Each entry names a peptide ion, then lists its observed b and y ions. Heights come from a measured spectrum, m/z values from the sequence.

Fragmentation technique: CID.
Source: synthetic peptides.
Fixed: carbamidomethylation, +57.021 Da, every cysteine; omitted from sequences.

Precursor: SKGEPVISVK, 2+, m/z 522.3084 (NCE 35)
216.134 [170] <b_2>
246.181 [7] <y_2>
250.129 [1] <b_5++>
273.156 [9] <b_3>
273.186 [9] <y_5++>
299.663 [4] <b_6++>
333.213 [65] <y_3>
356.205 [3] <b_7++>
386.234 [1] <y_7++>
399.721 [5] <b_8++>
402.198 [141] <b_4>
446.297 [25] <y_4>
449.256 [2] <b_9++>
478.792 [49] <y_9++>
499.251 [9] <b_5>
545.366 [5] <y_5>
598.320 [24] <b_6>
642.419 [445] <y_6>
711.404 [59] <b_7>
771.461 [58] <y_7>
798.436 [24] <b_8>
828.483 [1000] <y_8>
897.504 [56] <b_9>

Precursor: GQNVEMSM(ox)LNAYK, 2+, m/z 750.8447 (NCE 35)
300.130 [96] <b_3>
310.176 [128] <y_2>
381.213 [149] <y_3>
399.199 [203] <b_4>
421.707 [2] <y_7++>
487.228 [3] <y_8++>
495.256 [237] <y_4>
528.241 [108] <b_5>
551.749 [9] <y_9++>
601.283 [19] <y_10++>
608.340 [129] <y_5>
658.305 [194] <y_11++>
659.282 [217] <b_6>
722.334 [6] <y_12++>
755.376 [10] <y_6>
842.408 [493] <y_7>
893.349 [55] <b_8>
973.448 [446] <y_8>
1006.433 [184] <b_9>
1102.491 [1000] <y_9>
1120.476 [128] <b_10>
1191.513 [197] <b_11>
1201.559 [153] <y_10>
1315.602 [152] <y_11>
1354.577 [147] <b_12>

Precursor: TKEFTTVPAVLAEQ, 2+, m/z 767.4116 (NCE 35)
230.150 [2] <b_2>
276.119 [15] <y_2>
347.156 [21] <y_3>
359.193 [4] <b_3>
404.216 [1] <b_7++>
460.240 [69] <y_4>
488.261 [5] <b_9++>
506.261 [23] <b_4>
537.795 [3] <b_10++>
559.309 [26] <y_5>
594.337 [13] <b_11++>
607.309 [28] <b_5>
630.346 [22] <y_6>
694.377 [52] <b_13++>
708.356 [63] <b_6>
727.398 [1000] <y_7>
807.425 [849] <b_7>
826.467 [84] <y_8>
904.477 [11] <b_8>
927.515 [30] <y_9>
975.515 [29] <b_9>
1028.562 [34] <y_10>
1074.583 [171] <b_10>
1175.631 [7] <y_11>
1187.667 [100] <b_11>
1258.704 [81] <b_12>
1304.673 [10] <y_12>
1387.747 [81] <b_13>
1432.768 [1] <y_13>

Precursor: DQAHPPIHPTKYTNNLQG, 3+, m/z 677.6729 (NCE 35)
204.098 [43] <y_2>
244.093 [29] <b_2>
275.124 [1] <b_5++>
315.130 [19] <b_3>
317.182 [17] <y_3>
380.193 [2] <b_7++>
431.225 [7] <y_4>
448.722 [197] <b_8++>
452.189 [198] <b_4>
469.241 [3] <y_8++>
497.249 [2] <b_9++>
519.764 [12] <y_9++>
545.268 [17] <y_5>
547.773 [28] <b_10++>
549.242 [24] <b_5>
568.291 [236] <y_10++>
611.820 [62] <b_11++>
636.820 [51] <y_11++>
646.294 [22] <b_6>
646.315 [22] <y_6>
693.352 [13] <b_12++>
693.362 [13] <y_12++>
741.889 [14] <y_13++>
743.875 [67] <b_13++>
759.378 [94] <b_7>
790.415 [531] <y_14++>
800.897 [58] <b_14++>
809.379 [13] <y_7>
857.918 [160] <b_15++>
858.944 [165] <y_15++>
894.463 [103] <y_16++>
896.437 [212] <b_8>
914.460 [1000] <b_16++>
937.474 [10] <y_8>
958.492 [5] <y_17++>
978.490 [1] <b_17++>
1038.521 [6] <y_9>
1094.538 [3] <b_10>
1135.574 [95] <y_10>
1222.633 [2] <b_11>
1272.633 [3] <y_11>
1385.696 [1] <b_12>
1385.717 [1] <y_12>
1486.744 [1] <b_13>

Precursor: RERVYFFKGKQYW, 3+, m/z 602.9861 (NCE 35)
205.097 [152] <y_1>
221.630 [28] <b_3++>
271.164 [6] <b_4++>
286.151 [33] <b_2>
341.171 [2] <y_5++>
352.696 [16] <b_5++>
368.160 [305] <y_2>
405.219 [5] <y_6++>
426.230 [54] <b_6++>
442.252 [16] <b_3>
496.219 [32] <y_3>
499.764 [121] <b_7++>
541.320 [555] <b_4>
552.287 [13] <y_8++>
563.811 [242] <b_8++>
592.322 [146] <b_9++>
624.314 [18] <y_4>
633.819 [22] <y_9++>
656.370 [654] <b_10++>
681.336 [79] <y_5>
683.353 [24] <y_10++>
704.384 [41] <b_5>
720.399 [1000] <b_11++>
761.404 [38] <y_11++>
801.931 [514] <b_12++>
809.430 [37] <y_6>
825.925 [25] <y_12++>
851.452 [11] <b_6>
956.499 [24] <y_7>
998.521 [13] <b_7>
1103.567 [7] <y_8>
1126.616 [4] <b_8>
1183.637 [2] <b_9>
1266.631 [8] <y_9>
1311.732 [1] <b_10>
1365.699 [6] <y_10>

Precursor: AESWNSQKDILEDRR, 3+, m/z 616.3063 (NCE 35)
175.119 [3] <y_1>
201.087 [40] <b_2>
223.627 [19] <y_3++>
288.119 [21] <b_3>
288.148 [21] <y_4++>
331.220 [57] <y_2>
344.690 [13] <y_5++>
401.233 [273] <y_6++>
446.247 [25] <y_3>
458.746 [29] <y_7++>
474.198 [9] <b_4>
522.793 [12] <y_8++>
523.731 [22] <b_9++>
575.290 [15] <y_4>
580.273 [31] <b_10++>
586.823 [132] <y_9++>
588.241 [60] <b_5>
630.339 [143] <y_10++>
636.815 [1] <b_11++>
675.273 [5] <b_6>
687.360 [211] <y_11++>
701.336 [4] <b_12++>
758.849 [28] <b_13++>
780.400 [281] <y_12++>
801.458 [38] <y_6>
803.332 [6] <b_7>
823.916 [1000] <y_13++>
836.900 [41] <b_14++>
888.437 [32] <y_14++>
916.485 [6] <y_7>
931.427 [1] <b_8>
1044.580 [3] <y_8>
1046.454 [73] <b_9>
1159.538 [7] <b_10>
1259.670 [1] <y_10>
1272.622 [1] <b_11>
1401.664 [5] <b_12>
1516.691 [71] <b_13>

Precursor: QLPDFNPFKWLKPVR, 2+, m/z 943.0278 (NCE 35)
339.203 [10] <b_3>
371.240 [147] <y_3>
454.230 [23] <b_4>
463.800 [4] <y_7++>
499.335 [107] <y_4>
537.335 [6] <y_8++>
544.282 [9] <b_9++>
585.861 [55] <y_9++>
601.298 [11] <b_5>
612.419 [90] <y_5>
637.322 [4] <b_10++>
642.882 [20] <y_10++>
715.341 [24] <b_6>
716.417 [766] <y_11++>
773.930 [12] <y_12++>
798.498 [274] <y_6>
806.438 [26] <b_13++>
812.394 [76] <b_7>
822.456 [1000] <y_13++>
855.972 [27] <b_14++>
926.593 [420] <y_7>
959.462 [2] <b_8>
1073.662 [28] <y_8>
1087.557 [13] <b_9>
1170.715 [221] <y_9>
1273.636 [35] <b_10>
1284.758 [85] <y_10>
1386.720 [25] <b_11>
1431.826 [79] <y_11>
1514.815 [31] <b_12>
1546.853 [18] <y_12>
1611.868 [3] <b_13>
1643.906 [109] <y_13>
1710.937 [24] <b_14>
1756.990 [10] <y_14>

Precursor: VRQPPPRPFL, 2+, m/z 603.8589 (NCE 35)
256.177 [286] <b_2>
279.170 [36] <y_2>
289.674 [20] <b_5++>
315.192 [7] <y_5++>
338.200 [22] <b_6++>
363.719 [37] <y_6++>
376.223 [129] <y_3>
384.235 [271] <b_3>
412.245 [81] <y_7++>
416.251 [434] <b_7++>
476.274 [17] <y_8++>
481.288 [62] <b_4>
532.324 [32] <y_4>
538.312 [266] <b_9++>
554.325 [47] <y_9++>
578.341 [56] <b_5>
629.377 [77] <y_5>
675.394 [18] <b_6>
726.430 [179] <y_6>
823.482 [1000] <y_7>
831.495 [52] <b_7>
928.548 [1] <b_8>
951.541 [256] <y_8>
1075.616 [3] <b_9>
1107.642 [1] <y_9>

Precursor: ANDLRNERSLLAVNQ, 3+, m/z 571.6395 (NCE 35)
186.087 [1] <b_2>
261.119 [116] <y_2>
301.114 [2] <b_3>
360.188 [32] <y_3>
407.196 [2] <b_7++>
414.198 [21] <b_4>
431.225 [23] <y_4>
450.767 [1] <y_8++>
485.247 [94] <b_8++>
515.288 [2] <y_9++>
528.763 [32] <b_9++>
544.309 [10] <y_5>
585.305 [35] <b_10++>
641.847 [143] <b_11++>
650.360 [3] <y_11++>
657.393 [2] <y_6>
677.365 [354] <b_12++>
684.342 [1] <b_6>
706.902 [13] <y_12++>
726.900 [1000] <b_13++>
744.425 [2] <y_7>
764.416 [8] <y_13++>
783.921 [605] <b_14++>
813.385 [6] <b_7>
821.437 [3] <y_14++>
900.526 [1] <y_8>
969.486 [1] <b_8>
1029.569 [1] <y_9>

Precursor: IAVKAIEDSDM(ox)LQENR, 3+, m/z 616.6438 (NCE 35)
175.119 [14] <y_1>
185.128 [24] <b_2>
242.168 [24] <b_5++>
273.635 [33] <y_4++>
284.197 [22] <b_3>
289.162 [171] <y_2>
298.710 [15] <b_6++>
330.177 [73] <y_5++>
363.231 [25] <b_7++>
403.695 [118] <y_6++>
412.292 [21] <b_4>
418.204 [622] <y_3>
461.208 [133] <y_7++>
464.261 [72] <b_9++>
483.329 [50] <b_5>
504.724 [79] <y_8++>
521.774 [124] <b_10++>
546.263 [612] <y_4>
562.238 [114] <y_9++>
595.292 [1000] <b_11++>
596.413 [241] <b_6>
626.759 [32] <y_10++>
651.834 [316] <b_12++>
659.347 [274] <y_5>
683.301 [22] <y_11++>
715.863 [833] <b_13++>
725.456 [174] <b_7>
780.385 [377] <b_14++>
782.867 [31] <y_13++>
806.383 [86] <y_6>
832.401 [308] <y_14++>
837.406 [165] <b_15++>
840.483 [133] <b_8>
867.920 [52] <y_15++>
921.409 [48] <y_7>
927.515 [68] <b_9>
1008.441 [17] <y_8>
1042.542 [108] <b_10>
1123.468 [3] <y_9>
1189.577 [119] <b_11>
1302.661 [51] <b_12>
1430.720 [5] <b_13>